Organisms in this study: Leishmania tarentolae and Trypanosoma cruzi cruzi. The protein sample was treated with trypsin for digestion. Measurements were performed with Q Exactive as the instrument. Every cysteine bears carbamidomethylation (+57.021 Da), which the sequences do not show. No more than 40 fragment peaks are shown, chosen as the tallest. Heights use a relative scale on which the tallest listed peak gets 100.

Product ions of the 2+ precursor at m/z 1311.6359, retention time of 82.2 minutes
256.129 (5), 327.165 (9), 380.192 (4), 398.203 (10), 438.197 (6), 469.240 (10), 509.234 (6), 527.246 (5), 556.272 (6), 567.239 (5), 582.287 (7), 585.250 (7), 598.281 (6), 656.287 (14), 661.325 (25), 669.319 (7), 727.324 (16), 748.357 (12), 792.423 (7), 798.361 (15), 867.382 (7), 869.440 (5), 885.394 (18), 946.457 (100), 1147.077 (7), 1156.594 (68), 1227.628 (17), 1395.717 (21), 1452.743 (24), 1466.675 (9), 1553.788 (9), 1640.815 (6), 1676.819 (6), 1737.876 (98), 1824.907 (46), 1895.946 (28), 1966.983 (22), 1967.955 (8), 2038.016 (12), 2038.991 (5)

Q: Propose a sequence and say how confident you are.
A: AEEPSAAAASPSTGPAAPIPTSPSTSGGR
Conf.: very high

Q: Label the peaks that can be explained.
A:
internal PSA	256.129
internal PSAA	327.165
internal PSAAA	398.203
internal PSAAAA	469.240
b_6-H2O	567.239
b_6	585.250
b_7	656.287
y_7	661.325
b_8	727.324
y_8	748.357
b_9	798.361
b_10-H2O	867.382
y_19^2	869.440
b_10	885.394
y_10	946.457
y_26^2	1147.077
y_12	1156.594
y_13	1227.628
y_15	1395.717
y_16	1452.743
b_17	1466.675
y_17	1553.788
y_18	1640.815
b_19	1676.819
y_19	1737.876
y_20	1824.907
y_21	1895.946
y_22	1966.983
y_23	2038.016

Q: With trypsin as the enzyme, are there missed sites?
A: It has none.

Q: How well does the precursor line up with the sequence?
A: Compared with the calculated m/z (1311.6357), the error amounts to +0.1 ppm.

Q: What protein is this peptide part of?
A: dihydrolipoyllysine-residue acetyltransferase (ECC02_005820, A0A7J6Y4U5, Trypanosoma cruzi), residues 122 to 150 (not unique: other genes encoding it, 1).